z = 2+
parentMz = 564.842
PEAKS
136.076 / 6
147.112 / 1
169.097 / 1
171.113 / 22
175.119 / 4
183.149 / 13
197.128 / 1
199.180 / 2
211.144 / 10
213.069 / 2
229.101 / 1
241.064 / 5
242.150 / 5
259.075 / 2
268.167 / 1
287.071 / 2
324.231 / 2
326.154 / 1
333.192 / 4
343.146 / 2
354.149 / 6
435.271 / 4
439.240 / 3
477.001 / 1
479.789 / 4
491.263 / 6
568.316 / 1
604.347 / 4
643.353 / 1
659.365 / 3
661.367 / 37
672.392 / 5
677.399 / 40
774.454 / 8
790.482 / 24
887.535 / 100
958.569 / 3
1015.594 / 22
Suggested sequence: LGAPLLEFLR
Probability: 0.99
Modified residues: none
Chemical formula: C54H89N13O13
Calculated monoisotopic mass: 1127.6703 Da
Intensity explained: 70%
Protein: Vacuole membrane protein 1 (LOC113494234, A0A7E5VJ29)
Protein positions: 388-397
Observed mass: 1127.669 Da
Residues the ladder does not order: L6-E7, F8-L9
Peaks accounted for: y1 at 175.119, y3 at 435.271, y5 at 677.399, y6 at 790.482, y7 at 887.535, y8 at 958.569, y8++ at 479.789, y9 at 1015.594, b2 at 171.113, b3 at 242.150, AP internal at 169.097, PL-CO internal at 183.149, PL internal at 211.144, PLL internal at 324.231

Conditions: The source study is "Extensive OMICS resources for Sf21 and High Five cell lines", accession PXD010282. Organisms in this study: Spodoptera frugiperda and Trichoplusia ni. Sample details: strain: High Five; material: cells; extract: tryptic peptides, high pH reversed-phase prefractionated; method: MaxQuant Andromeda peak list, HCD FTMS. Peptides were generated by digestion with trypsin. Note that fragments of known charge are reported as if singly charged.